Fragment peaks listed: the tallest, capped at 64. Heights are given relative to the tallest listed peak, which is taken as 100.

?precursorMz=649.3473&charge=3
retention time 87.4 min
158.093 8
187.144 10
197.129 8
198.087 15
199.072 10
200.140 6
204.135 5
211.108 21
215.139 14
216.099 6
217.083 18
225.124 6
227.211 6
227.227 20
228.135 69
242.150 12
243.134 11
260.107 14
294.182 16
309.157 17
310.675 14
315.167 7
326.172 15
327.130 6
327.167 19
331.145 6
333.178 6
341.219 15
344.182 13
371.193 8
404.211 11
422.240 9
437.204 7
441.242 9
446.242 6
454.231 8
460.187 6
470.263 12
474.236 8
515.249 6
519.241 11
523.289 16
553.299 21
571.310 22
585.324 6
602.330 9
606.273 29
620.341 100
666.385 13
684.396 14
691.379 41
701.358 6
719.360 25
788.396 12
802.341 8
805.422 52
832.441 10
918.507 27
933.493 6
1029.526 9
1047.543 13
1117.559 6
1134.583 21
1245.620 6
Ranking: {"VQLETIQSELNAPTQFK": "99%"}
PTMs: none; Theoretical neutral mass: 1945.0157 Da; Precursor error: +2.3 ppm; Intensity explained: 75%; Backbone bonds with an ion: 14 of 16; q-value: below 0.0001; From protein: 54 kDa nucleoporin (nup54, A0A8M9PCH0); Residues: 496-512; Measured neutral mass: 1945.020 Da
Peak labels: [(187.144, "internal TI-CO"), (197.129, "internal TI-H2O"), (198.087, "internal QS-H2O"), (199.072, "internal SE-H2O"), (200.140, "a2"), (211.108, "b2-NH3"), (215.139, "internal TI"), (216.099, "internal QS"), (217.083, "internal SE"), (225.124, "internal LE-H2O"), (228.135, "b2"), (242.150, "internal QL"), (243.134, "internal LE"), (294.182, "y2"), (309.157, "internal PTQ-H2O"), (310.675, "y5++"), (326.172, "internal LET-H2O"), (327.167, "internal PTQ"), (341.219, "b3"), (344.182, "internal LET"), (371.193, "internal QLE"), (422.240, "y3"), (470.263, "b4"), (474.236, "internal PTQF"), (523.289, "y4"), (553.299, "b5-H2O"), (571.310, "b5"), (602.330, "y5-H2O"), (620.341, "y5"), (666.385, "b6-H2O"), (684.396, "b6"), (691.379, "y6"), (788.396, "y7-NH3"), (805.422, "y7"), (918.507, "y8"), (1047.543, "y9"), (1117.559, "y10-NH3"), (1134.583, "y10"), (1245.620, "y11-NH3")]
Probably mixed in: MQAELDNVNTLLSDAEGK, 3+, precursor 649.98. Ions: y2 204.135, b2 260.107, b3 331.145, y3 333.178, b4 460.187, y5 519.241, y6 606.273, y7 719.360, b7 802.341, y8 832.441, y9 933.493

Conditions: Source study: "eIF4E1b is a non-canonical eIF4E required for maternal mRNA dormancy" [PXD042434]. Sample: Danio rerio. Proteins were proteolysed with trypsin. Fragmented by HCD.